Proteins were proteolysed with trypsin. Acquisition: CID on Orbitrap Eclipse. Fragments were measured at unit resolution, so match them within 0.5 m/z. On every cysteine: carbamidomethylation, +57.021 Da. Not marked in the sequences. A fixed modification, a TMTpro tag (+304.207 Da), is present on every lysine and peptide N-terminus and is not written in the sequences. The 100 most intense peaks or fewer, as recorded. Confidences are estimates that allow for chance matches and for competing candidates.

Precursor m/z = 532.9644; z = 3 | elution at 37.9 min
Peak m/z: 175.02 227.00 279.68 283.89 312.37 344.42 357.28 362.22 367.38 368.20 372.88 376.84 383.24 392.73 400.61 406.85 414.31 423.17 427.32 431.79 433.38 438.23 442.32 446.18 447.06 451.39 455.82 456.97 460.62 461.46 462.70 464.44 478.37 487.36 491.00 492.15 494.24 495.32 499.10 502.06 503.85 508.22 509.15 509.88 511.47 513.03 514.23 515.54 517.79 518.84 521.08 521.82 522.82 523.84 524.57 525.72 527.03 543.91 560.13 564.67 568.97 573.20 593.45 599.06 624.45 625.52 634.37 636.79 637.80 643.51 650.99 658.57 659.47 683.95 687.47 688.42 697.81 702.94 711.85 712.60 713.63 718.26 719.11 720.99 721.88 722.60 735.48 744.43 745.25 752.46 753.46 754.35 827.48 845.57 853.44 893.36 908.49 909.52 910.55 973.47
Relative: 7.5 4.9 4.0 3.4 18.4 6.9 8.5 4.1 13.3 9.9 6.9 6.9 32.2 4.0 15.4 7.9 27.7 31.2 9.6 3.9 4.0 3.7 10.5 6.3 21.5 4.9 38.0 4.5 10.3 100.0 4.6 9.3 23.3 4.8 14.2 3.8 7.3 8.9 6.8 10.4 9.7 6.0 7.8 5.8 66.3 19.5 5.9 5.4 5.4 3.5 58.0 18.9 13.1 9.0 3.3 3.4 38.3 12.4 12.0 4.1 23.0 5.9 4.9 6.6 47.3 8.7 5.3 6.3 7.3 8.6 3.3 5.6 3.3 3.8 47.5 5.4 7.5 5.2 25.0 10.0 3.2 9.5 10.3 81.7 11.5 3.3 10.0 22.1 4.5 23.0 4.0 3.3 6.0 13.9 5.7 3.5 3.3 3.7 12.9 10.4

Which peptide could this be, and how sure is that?
GVPEGTQLQAHR (confidence 99%)

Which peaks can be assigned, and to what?
y2+ (312.37), y3+ (383.24), y4+ (511.47), y5+ (624.45), y6+ (752.46), y6++ (376.84), y7+ (853.44), y7++ (427.32), y8+ (910.55), y8++ (455.82), y10++ (568.97), b1+ (362.22), b2+ (461.46), b4+ (687.47), b5+ (744.43), b6+ (845.57), b6++ (423.17), b7+ (973.47), b8++ (543.91), b10++ (643.51), b11++ (711.85), b6-H2O++ (414.31), b7-H2O++ (478.37), a2+ (433.38), parent-H2O+++ (527.03), y5+ 13C (625.52), b4+ 13C (688.42), b5+ 13C (745.25), y6+ 13C (753.46)

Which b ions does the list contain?
b1, b2, b4, b5, b6, b7, b8, b10 and b11.

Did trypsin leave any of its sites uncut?
Count: 0.

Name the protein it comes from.
Y-box-binding protein 3 (Ybx3, Q9JKB3), residues 262 to 273.